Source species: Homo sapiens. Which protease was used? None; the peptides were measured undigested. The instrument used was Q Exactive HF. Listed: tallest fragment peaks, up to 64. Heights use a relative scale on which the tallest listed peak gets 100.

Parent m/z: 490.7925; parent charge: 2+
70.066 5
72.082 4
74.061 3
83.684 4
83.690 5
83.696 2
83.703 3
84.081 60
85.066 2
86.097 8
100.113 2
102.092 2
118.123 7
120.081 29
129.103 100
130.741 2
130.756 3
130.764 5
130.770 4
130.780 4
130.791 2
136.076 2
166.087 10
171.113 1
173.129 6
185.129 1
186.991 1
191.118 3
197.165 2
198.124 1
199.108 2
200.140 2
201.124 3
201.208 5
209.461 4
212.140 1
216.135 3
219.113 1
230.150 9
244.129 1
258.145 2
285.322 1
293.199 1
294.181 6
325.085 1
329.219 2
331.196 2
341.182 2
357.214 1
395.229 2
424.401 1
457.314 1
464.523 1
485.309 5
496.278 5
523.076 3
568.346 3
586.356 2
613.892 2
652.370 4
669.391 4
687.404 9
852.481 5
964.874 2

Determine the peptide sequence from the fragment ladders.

The precursor, m/z 490.7925 with charge state 2+, has neutral mass 979.570 Da.

y series | from C-terminus | start H2O + H+ (19.018):
y1 166.087: +147.069 = F
y2 294.181: +128.094 = K
y3 395.229: +101.048 = T
y4 496.278: +101.049 = T
y(n) 652.370: +156.092 = a mass that would fit R, or G + V
y(n) 852.481: +200.111 = a mass that would fit L/I + S, or T + V
From the last y ion to the whole peptide (MH+): 128.10 = K

Here is the b series, read from the N-terminus and starting from a proton (1.007):
b2 216.135: +215.128 = a mass that would fit K + S
b3 329.219: +113.084 = L/I
b(n) 485.309: +156.090 = a mass that would fit R, or G + V
b(n) 586.356: +101.047 = T
b(n) 687.404: +101.048 = T
Remainder from the last b ion to MH+ minus water: 275.16 = a mass that would fit F + K

From b 216.135, y 852.481 and the neutral mass: 87.03 = S

Sequence with mass gaps: KSL<156.090>TTKF. L = Leu or Ile.

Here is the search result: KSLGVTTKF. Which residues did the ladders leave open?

The gap of 156.090 is GV, calculated 156.090.
Peptide mass: 979.570 Da (calculated).

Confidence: 99%
Identified fragments: y1 at 166.087, y2 at 294.181, y3 at 395.229, y4 at 496.278, y6 at 652.370, y8 at 852.481, b2 at 216.135, b3 at 329.219, b5 at 485.309, b6 at 586.356, b7 at 687.404, b2-H2O at 198.124, b2-NH3 at 199.108, b6-H2O at 568.346, b7-H2O at 669.391, a5 at 457.314, int(SLG) at 258.145, int(TTK) at 331.196, int(SLGV) at 357.214, imm. V at 72.082, imm. T at 74.061, imm. K-NH3 at 84.081, imm. L/I at 86.097, imm. F at 120.081